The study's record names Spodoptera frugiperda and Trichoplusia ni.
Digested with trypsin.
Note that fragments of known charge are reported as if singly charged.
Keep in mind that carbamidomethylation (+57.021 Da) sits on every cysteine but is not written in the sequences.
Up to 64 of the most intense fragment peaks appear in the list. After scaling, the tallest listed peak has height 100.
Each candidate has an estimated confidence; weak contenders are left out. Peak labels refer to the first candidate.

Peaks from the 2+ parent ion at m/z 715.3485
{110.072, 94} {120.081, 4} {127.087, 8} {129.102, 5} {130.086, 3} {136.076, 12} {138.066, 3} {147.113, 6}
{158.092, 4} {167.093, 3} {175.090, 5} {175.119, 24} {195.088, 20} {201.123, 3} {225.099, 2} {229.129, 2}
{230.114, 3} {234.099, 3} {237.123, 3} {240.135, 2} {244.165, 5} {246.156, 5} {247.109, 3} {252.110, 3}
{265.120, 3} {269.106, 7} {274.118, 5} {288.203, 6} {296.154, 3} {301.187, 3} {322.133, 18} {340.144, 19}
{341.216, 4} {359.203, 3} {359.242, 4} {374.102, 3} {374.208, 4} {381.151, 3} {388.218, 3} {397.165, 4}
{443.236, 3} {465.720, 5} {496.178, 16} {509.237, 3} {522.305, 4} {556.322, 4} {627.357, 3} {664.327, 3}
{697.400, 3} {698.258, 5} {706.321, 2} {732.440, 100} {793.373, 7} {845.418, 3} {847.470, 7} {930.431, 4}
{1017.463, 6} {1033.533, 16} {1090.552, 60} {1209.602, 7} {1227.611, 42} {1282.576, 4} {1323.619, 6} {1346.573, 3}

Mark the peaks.
175.119 (y1); 246.156 (y2); 359.242 (y3); 522.305 (y4); 732.440 (y6); 847.470 (y7); 1033.533 (y9); 1090.552 (y10); 1227.611 (y11); 340.144 (b3); 397.165 (b4); 698.258 (b7); 158.092 (y1-NH3); 229.129 (y2-NH3); 1209.602 (y11-H2O); 322.133 (b3-H2O); 175.090 (a2); 167.093 (int(HG-CO)); 195.088 (int(HG)); 252.110 (int(HGG)); 269.106 (int(MH)); 374.208 (int(PLY)); 381.151 (int(HGGE)); 110.072 (imm(H)); 136.076 (imm(Y))

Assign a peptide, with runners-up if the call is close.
{"AMHGGEDPLYIAR": "99%"}